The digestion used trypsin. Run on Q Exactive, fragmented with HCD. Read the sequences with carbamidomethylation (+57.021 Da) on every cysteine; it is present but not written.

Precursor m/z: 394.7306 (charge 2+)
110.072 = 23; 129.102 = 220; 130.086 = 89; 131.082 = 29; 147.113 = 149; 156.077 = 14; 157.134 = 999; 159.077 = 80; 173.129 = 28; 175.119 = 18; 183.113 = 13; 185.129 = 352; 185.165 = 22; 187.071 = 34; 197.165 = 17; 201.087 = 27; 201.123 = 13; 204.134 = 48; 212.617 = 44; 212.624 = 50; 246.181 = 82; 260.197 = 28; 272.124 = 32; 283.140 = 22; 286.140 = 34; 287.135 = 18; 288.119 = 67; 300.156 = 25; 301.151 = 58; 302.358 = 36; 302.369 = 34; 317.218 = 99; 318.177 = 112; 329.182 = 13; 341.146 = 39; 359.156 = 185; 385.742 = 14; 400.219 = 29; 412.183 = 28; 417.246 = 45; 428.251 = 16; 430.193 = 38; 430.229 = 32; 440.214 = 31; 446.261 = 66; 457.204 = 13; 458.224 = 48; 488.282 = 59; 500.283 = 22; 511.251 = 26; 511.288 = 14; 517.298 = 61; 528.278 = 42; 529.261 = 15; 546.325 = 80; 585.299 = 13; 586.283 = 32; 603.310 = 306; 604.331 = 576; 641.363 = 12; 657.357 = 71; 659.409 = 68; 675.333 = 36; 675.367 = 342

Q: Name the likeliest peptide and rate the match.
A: LASAEAVK
Confidence: 99%
Other possibilities: none found

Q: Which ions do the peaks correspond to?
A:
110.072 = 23 ?; 129.102 = 220 y1-H2O; 130.086 = 89 y1-NH3; 131.082 = 29 internal AS-CO; 147.113 = 149 y1; 156.077 = 14 ?; 157.134 = 999 a2; 159.077 = 80 internal AS; 173.129 = 28 ?; 175.119 = 18 ?; 183.113 = 13 ?; 185.129 = 352 b2; 185.165 = 22 ?; 187.071 = 34 ?; 197.165 = 17 ?; 201.087 = 27 internal AE; 201.123 = 13 ?; 204.134 = 48 ?; 212.617 = 44 ?; 212.624 = 50 ?; 246.181 = 82 y2; 260.197 = 28 ?; 272.124 = 32 internal AEA; 283.140 = 22 ?; 286.140 = 34 ?; 287.135 = 18 ?; 288.119 = 67 internal SAE; 300.156 = 25 internal EAV; 301.151 = 58 ?; 302.358 = 36 ?; 302.369 = 34 ?; 317.218 = 99 y3; 318.177 = 112 ?; 329.182 = 13 y7-H2O++; 341.146 = 39 ?; 359.156 = 185 internal ASAE; 385.742 = 14 ?; 400.219 = 29 ?; 412.183 = 28 ?; 417.246 = 45 ?; 428.251 = 16 y4-H2O; 430.193 = 38 ?; 430.229 = 32 ?; 440.214 = 31 ?; 446.261 = 66 y4; 457.204 = 13 ?; 458.224 = 48 ?; 488.282 = 59 ?; 500.283 = 22 ?; 511.251 = 26 ?; 511.288 = 14 ?; 517.298 = 61 y5; 528.278 = 42 ?; 529.261 = 15 ?; 546.325 = 80 ?; 585.299 = 13 ?; 586.283 = 32 ?; 603.310 = 306 ?; 604.331 = 576 y6; 641.363 = 12 ?; 657.357 = 71 y7-H2O; 659.409 = 68 ?; 675.333 = 36 ?; 675.367 = 342 y7